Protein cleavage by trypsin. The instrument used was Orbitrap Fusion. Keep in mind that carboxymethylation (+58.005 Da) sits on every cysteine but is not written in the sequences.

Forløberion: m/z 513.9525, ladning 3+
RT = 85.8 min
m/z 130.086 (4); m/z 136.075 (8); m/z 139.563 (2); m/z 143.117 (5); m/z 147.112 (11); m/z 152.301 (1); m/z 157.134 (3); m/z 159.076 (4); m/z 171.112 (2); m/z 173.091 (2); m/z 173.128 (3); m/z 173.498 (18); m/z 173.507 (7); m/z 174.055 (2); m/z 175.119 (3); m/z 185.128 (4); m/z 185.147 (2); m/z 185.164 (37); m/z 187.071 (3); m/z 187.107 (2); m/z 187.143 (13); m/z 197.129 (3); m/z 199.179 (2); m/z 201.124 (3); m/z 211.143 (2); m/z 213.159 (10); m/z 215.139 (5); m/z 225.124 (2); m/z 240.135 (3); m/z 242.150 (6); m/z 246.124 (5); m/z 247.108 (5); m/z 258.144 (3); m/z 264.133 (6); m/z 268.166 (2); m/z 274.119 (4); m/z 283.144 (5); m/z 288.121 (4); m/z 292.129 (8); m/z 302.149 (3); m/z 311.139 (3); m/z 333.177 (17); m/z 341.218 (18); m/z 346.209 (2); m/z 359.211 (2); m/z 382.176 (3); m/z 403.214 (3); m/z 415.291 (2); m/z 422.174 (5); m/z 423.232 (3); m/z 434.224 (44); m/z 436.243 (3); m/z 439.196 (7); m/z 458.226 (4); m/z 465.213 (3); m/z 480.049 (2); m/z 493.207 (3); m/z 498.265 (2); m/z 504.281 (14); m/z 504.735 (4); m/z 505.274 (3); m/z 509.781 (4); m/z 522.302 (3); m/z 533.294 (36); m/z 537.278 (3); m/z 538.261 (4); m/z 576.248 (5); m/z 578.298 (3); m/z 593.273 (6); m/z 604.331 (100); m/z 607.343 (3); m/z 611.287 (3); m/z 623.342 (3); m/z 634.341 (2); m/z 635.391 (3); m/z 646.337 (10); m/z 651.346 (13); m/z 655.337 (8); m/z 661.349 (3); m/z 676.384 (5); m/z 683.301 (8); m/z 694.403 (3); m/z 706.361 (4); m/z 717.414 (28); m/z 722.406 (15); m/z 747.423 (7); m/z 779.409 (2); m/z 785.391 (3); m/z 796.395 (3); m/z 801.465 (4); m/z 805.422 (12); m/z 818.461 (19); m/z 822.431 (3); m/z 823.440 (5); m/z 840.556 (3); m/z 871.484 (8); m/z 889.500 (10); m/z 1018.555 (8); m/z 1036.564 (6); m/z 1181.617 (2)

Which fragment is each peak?
130.086: y1-NH3; 136.075: imm Y; 143.117: internal-AV-CO; 147.112: y1; 157.134: internal-IA-CO; 159.076: internal-TG; 171.112: internal-AV; 173.091: internal-AT; 173.128: internal-VT-CO; 185.128: internal-IA; 185.164: a2; 187.071: internal-GE; 187.143: internal-TI-CO; 197.129: internal-TI-H2O; 201.124: internal-VT; 213.159: b2; 215.139: internal-TI; 242.150: internal-IQ; 258.144: y2-H2O; 264.133: internal-QY-CO; 283.144: internal-YF-CO; 288.121: internal-TGE; 292.129: internal-QY; 311.139: internal-YF; 333.177: y3; 341.218: b3; 359.211: y7^2; 382.176: internal-YFA; 434.224: y4; 436.243: y9-H2O^2; 439.196: internal-QYF; 504.281: b4; 509.781: y10-H2O^2; 533.294: y5; 604.331: y6; 651.346: b5; 655.337: y12-H2O^2; 717.414: y7; 805.422: b7-H2O; 818.461: y8; 823.440: b7; 871.484: y9-H2O; 889.500: y9; 1018.555: y10-H2O; 1036.564: y10; 1181.617: y11-H2O

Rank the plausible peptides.
VIQYFATIAVTGEK 99%

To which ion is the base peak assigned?
The peak at m/z 604.331 is y6: the last 6 residues (AVTGEK), charge 1+.